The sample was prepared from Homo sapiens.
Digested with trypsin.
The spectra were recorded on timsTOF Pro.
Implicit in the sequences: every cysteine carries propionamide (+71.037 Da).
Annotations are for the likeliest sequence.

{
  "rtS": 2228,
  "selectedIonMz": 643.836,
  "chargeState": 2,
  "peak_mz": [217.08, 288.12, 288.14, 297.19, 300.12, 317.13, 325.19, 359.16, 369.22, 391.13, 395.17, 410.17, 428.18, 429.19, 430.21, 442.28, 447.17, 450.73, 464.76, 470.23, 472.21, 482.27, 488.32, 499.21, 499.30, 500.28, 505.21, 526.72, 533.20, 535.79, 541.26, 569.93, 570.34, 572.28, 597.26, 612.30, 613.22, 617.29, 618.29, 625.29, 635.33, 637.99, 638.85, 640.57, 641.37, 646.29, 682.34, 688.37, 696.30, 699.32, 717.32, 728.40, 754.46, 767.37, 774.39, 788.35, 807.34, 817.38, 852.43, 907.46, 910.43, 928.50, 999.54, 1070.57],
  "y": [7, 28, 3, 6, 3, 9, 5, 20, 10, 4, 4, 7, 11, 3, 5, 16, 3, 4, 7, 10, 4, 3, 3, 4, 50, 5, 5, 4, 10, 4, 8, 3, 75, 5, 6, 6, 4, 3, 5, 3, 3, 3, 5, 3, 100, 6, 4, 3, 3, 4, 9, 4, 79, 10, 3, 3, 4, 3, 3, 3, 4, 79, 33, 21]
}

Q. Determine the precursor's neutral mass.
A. 1285.657 Da. Working: subtract the proton mass 1.00728 from the m/z, then multiply by 2.

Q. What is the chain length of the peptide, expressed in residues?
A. Its length is 13 residues.

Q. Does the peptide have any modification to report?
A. None.

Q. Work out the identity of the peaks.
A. 217.08 is b2 | 288.12 is b3 | 325.19 is internal GPGI | 359.16 is b4 | 369.22 is y8-NH3++ | 430.21 is internal AACL | 442.28 is y4 | 464.76 is y9++ | 482.27 is y5-NH3 | 499.30 is y5 | 505.21 is a5 | 533.20 is b5 | 535.79 is y11++ | 570.34 is y6 | 618.29 is a6 | 641.37 is y7 | 646.29 is b6 | 717.32 is b7 | 754.46 is y8 | 928.50 is y9 | 999.54 is y10 | 1070.57 is y11

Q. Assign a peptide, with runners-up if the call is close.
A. SEAACLAAGPGIR (confidence 0.99)

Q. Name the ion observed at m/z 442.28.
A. What appears at m/z 442.28 is y4, namely the last 4 residues (PGIR), charge 1+.

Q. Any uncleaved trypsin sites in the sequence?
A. None.